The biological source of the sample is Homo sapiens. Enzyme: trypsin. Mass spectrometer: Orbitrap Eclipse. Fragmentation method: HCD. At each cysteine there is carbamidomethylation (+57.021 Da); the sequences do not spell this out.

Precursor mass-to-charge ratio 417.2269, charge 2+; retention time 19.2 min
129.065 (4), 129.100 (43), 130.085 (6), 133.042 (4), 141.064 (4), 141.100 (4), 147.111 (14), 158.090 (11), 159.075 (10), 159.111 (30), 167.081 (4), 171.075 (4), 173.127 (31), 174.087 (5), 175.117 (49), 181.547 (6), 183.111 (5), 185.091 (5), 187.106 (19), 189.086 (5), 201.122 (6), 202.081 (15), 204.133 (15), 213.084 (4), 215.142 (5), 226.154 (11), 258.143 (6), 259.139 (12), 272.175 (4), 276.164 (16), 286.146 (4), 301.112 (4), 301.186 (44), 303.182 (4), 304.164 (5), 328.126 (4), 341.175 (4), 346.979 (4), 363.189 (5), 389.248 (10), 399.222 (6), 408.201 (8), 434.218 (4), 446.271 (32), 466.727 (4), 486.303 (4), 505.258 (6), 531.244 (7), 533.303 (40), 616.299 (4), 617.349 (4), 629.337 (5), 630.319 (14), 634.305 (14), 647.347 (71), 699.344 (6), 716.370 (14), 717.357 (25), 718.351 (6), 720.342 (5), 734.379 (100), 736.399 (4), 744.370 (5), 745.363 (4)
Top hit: VSNSGITR (prob. 99%)
Modifications: none
Formula: C33H60N12O13
Calculated monoisotopic mass: 832.4403 Da
Cleavages seen: 7 of 7
Protein: T-complex protein 1 subunit delta (CCT4, P50991)
Protein's organism: Homo sapiens
Order taken from the database: none
Peak identities: y1-NH3 158.090 | a2 159.111 | int. SN-CO 174.087 | y1 175.117 | b2 187.106 | int. SN 202.081 | int. SGI 258.143 | y2-NH3 259.139 | y2 276.164 | y3 389.248 | y4 446.271 | y5 533.303 | y6-H2O 629.337 | y6-NH3 630.319 | y6 647.347 | y7-H2O 716.370 | y7-NH3 717.357 | y7 734.379